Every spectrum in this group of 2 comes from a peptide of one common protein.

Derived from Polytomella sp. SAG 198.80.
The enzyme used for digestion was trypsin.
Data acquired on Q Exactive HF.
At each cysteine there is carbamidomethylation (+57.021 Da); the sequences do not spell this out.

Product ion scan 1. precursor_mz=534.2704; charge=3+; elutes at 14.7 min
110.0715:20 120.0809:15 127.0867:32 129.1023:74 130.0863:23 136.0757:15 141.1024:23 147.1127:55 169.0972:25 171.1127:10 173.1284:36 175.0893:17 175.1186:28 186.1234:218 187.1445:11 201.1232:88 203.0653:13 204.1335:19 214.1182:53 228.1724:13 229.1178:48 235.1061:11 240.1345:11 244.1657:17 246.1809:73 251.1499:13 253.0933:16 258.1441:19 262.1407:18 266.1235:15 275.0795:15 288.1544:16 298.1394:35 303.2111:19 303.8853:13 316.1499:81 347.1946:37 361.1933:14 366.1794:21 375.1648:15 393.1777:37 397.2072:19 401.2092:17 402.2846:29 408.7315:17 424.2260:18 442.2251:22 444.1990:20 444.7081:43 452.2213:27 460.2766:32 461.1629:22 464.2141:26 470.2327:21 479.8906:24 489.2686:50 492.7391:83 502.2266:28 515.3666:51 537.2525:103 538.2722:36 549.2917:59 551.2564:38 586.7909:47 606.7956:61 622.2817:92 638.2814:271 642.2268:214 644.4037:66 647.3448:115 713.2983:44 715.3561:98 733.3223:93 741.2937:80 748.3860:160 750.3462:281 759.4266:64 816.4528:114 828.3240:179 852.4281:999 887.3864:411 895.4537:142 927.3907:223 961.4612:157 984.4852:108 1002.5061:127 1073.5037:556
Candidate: LSDIVSVHQCTDVK
Confidence: 99%
Fragment matches:
* 110.0715 = immonium H
* 129.1023 = y1-H2O+
* 130.0863 = y1-NH3+
* 147.1127 = y1+
* 173.1284 = a2+
* 201.1232 = b2+
* 228.1724 = y2-H2O+
* 246.1809 = y2+
* 288.1544 = a3+
* 298.1394 = b3-H2O+
* 316.1499 = b3+
* 444.1990 = y7++
* 452.2213 = internal SVHQ
* 537.2525 = y9++
* 586.7909 = y10++
* 622.2817 = y5+
* 733.3223 = y6-NH3+
* 750.3462 = y6+
* 1073.5037 = y9+

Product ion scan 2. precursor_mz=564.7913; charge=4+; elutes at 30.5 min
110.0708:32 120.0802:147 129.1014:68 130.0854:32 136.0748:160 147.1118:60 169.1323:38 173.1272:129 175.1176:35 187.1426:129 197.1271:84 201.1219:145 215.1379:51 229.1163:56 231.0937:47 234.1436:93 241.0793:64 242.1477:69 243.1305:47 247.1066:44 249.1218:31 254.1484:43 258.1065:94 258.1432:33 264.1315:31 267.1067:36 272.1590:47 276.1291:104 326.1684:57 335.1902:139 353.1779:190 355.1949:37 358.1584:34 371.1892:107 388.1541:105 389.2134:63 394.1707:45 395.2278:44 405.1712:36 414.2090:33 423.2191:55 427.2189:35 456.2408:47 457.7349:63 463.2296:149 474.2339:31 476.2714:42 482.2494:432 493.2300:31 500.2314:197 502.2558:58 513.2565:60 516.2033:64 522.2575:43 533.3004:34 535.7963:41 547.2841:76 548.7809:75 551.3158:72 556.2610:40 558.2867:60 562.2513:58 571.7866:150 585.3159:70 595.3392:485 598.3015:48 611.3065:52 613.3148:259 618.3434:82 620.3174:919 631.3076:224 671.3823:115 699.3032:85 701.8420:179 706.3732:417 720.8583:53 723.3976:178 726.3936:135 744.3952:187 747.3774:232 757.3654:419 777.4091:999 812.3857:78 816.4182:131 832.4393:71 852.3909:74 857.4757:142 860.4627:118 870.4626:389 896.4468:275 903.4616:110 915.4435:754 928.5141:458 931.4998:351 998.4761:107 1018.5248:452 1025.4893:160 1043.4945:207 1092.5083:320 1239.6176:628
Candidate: ELQELIQYPVEHPEKFEK
Confidence: 99%
Fragment matches:
* 110.0708 = immonium H
* 120.0802 = immonium F
* 129.1014 = y1-H2O+
* 130.0854 = y1-NH3+
* 136.0748 = immonium Y
* 147.1118 = y1+
* 169.1323 = internal PV-CO
* 197.1271 = internal PV
* 201.1219 = internal VE-CO
* 215.1379 = a2+
* 229.1163 = internal VE
* 242.1477 = internal LQ
* 243.1305 = b2+
* 258.1065 = internal QE
* 258.1432 = y2-H2O+
* 267.1067 = internal EH
* 326.1684 = internal PVE
* 353.1779 = b3-H2O+
* 355.1949 = internal PEK
* 371.1892 = b3+
* 389.2134 = y6++
* 423.2191 = y3+
* 457.7349 = y7++
* 463.2296 = internal PVEH
* 500.2314 = b4+
* 513.2565 = y8-H2O++
* 522.2575 = y8++
* 533.3004 = y4-H2O+
* 551.3158 = y4+
* 571.7866 = y9++
* 585.3159 = a5+
* 611.3065 = y10-H2O++
* 613.3148 = b5+
* 620.3174 = y10++
* 631.3076 = internal PEKFE
* 701.8420 = y11++
* 726.3936 = b6+
* 757.3654 = y12-NH3++
* 777.4091 = y6+
* 870.4626 = y14-NH3++
* 896.4468 = y7-H2O+
* 1025.4893 = y8-H2O+
* 1043.4945 = y8+
* 1239.6176 = y10+

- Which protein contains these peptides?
  Cell division cycle protein 48 (PPAR00522_LOCUS7391, A0A6U0V8L6, Polytomella parva).

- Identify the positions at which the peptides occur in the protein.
  LSDIVSVHQCTDVK (99-112), ELQELIQYPVEHPEKFEK (490-507).

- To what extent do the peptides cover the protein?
  Coverage = 32/827 residues = 4%.